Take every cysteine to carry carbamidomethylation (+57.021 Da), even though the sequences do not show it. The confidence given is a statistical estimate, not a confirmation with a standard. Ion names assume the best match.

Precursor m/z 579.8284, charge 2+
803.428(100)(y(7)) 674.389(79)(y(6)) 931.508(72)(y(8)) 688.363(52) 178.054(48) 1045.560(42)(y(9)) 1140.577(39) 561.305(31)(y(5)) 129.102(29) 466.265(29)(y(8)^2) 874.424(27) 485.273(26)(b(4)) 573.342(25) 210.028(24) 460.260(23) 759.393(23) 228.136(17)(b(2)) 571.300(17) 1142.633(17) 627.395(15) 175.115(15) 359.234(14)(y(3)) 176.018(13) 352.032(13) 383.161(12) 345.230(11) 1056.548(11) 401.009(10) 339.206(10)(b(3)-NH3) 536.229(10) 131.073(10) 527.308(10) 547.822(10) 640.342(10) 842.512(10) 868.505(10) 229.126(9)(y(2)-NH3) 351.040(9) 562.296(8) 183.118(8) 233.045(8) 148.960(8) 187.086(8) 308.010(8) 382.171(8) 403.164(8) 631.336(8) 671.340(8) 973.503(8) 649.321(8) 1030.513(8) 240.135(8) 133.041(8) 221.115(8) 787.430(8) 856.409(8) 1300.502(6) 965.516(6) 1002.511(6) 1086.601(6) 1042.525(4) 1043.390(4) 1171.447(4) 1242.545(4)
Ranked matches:
  INKELSDLAR	almost certain, 99%
Modifications: none | Precursor mass error: +1.6 ppm | Bond coverage: 6 of 9 | From protein: Ubiquitin-conjugating enzyme E2 D3 (UBE2D3, P61077) | Protein positions: 6-15 | Taxon: Homo sapiens | Stretches of unproven order: S6-D7, L8-R10

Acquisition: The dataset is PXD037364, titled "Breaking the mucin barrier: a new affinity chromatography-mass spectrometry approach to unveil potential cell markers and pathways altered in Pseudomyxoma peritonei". Organisms in this study: Homo sapiens and Trypanosoma cruzi cruzi. The peptides result from digestion with trypsin. What were the spectra measured on? TripleTOF 6600.